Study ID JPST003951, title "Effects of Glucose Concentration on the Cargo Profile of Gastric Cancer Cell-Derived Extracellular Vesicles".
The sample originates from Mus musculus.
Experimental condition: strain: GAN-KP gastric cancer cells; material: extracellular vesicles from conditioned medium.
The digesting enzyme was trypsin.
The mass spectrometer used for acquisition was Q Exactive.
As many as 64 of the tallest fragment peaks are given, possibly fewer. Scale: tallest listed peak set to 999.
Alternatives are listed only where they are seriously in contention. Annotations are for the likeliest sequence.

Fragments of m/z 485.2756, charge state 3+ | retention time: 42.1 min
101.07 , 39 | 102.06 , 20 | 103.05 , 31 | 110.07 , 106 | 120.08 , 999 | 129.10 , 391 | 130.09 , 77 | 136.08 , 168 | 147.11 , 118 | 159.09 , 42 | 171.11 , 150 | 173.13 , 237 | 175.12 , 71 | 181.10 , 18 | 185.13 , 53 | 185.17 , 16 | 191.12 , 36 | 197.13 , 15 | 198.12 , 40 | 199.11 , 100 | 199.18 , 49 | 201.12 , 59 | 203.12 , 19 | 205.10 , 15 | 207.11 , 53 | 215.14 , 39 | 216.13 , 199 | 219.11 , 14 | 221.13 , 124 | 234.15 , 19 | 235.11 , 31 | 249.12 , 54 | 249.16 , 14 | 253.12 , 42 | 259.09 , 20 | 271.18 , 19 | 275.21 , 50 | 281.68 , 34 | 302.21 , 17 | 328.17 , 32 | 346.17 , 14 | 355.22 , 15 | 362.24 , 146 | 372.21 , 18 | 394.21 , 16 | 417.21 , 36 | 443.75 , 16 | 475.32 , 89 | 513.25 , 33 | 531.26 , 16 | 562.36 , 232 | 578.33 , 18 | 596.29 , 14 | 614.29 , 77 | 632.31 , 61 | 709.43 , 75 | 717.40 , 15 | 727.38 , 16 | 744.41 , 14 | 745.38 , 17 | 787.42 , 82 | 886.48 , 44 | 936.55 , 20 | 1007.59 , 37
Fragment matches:
- 147.11: y_1
- 275.21: y_2
- 362.24: y_3
- 475.32: y_4
- 562.36: y_5
- 281.68: y_5(2+)
- 709.43: y_6
- 355.22: y_6(2+)
- 936.55: y_9
- 1007.59: y_10
- 199.11: b_2
- 632.31: b_7
- 745.38: b_8
- 129.10: y_1-H2O
- 130.09: y_1-NH3
- 181.10: b_2-H2O
- 614.29: b_7-H2O
- 727.38: b_8-H2O
- 171.11: a_2
- 717.40: a_8
- 173.13: internal SI-CO
- 191.12: internal FA-CO
- 198.12: internal SK-H2O
- 201.12: internal SI
- 207.11: internal FS-CO
- 216.13: internal SK
- 219.11: internal FA
- 221.13: internal TF-CO
- 235.11: internal FS
- 249.12: internal TF
- 328.17: internal PTF-H2O
- 346.17: internal PTF
- 417.21: internal PTFA
- 531.26: internal PTFAGG
- 120.08: F immonium
Possible peptides: {"TPTFAGGLFSISKK": "98%"}
Calculated monoisotopic mass: 1452.7977 Da; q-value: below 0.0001; Protein match: Polypeptide N-acetylgalactosaminyltransferase 3 (Galnt3, P70419); Residues: 359-372; Species: Mus musculus; Precursor neutral mass: 1452.805 Da; Residues the ladder does not order: T1-P2, T3-F4